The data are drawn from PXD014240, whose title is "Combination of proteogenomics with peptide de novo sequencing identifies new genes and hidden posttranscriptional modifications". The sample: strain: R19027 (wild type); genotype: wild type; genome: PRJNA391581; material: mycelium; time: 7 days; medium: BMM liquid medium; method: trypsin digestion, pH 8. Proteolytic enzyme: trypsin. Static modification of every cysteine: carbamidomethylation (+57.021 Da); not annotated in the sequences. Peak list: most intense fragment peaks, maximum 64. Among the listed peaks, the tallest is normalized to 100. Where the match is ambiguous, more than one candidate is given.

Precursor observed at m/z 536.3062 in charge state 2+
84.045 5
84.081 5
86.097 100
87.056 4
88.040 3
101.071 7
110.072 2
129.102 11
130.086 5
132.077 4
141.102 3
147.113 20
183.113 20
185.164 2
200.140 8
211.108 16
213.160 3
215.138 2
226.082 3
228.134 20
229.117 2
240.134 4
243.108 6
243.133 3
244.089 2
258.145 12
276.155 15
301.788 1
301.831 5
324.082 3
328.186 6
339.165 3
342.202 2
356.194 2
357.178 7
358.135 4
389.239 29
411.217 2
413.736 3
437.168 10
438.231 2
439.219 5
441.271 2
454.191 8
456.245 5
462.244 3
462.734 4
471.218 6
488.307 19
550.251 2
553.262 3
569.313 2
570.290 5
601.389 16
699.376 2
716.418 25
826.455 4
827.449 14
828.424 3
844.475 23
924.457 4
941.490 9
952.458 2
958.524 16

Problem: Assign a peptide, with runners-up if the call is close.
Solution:
1) LNQDLVLEK (0.99)

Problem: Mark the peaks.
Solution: 84.045 -> imm(E-H2O); 84.081 -> imm(K-NH3); 86.097 -> imm(L/I); 87.056 -> imm(N); 88.040 -> imm(D); 101.071 -> imm(Q); 129.102 -> y1-H2O; 130.086 -> y1-NH3; 147.113 -> y1; 185.164 -> LV-CO internal; 200.140 -> a2; 211.108 -> b2-NH3; 213.160 -> LV internal; 215.138 -> LE-CO internal; 228.134 -> b2; 229.117 -> DL internal; 243.108 -> NQ internal; 243.133 -> LE internal; 258.145 -> y2-H2O; 276.155 -> y2; 328.186 -> DLV internal; 339.165 -> b3-NH3; 342.202 -> VLE internal; 356.194 -> b3; 357.178 -> QDL internal; 358.135 -> NQD internal; 389.239 -> y3; 413.736 -> y7-H2O 2+; 441.271 -> DLVL internal; 454.191 -> b4-NH3; 456.245 -> QDLV internal; 471.218 -> b4; 488.307 -> y4; 601.389 -> y5; 716.418 -> y6; 827.449 -> y7-NH3; 844.475 -> y7; 941.490 -> y8-NH3; 958.524 -> y8

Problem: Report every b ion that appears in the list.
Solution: b2, b3 and b4.

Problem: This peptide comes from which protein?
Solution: Uncharacterized protein (SMACR_04869, A0A8S9A0G9), residues 29 to 37.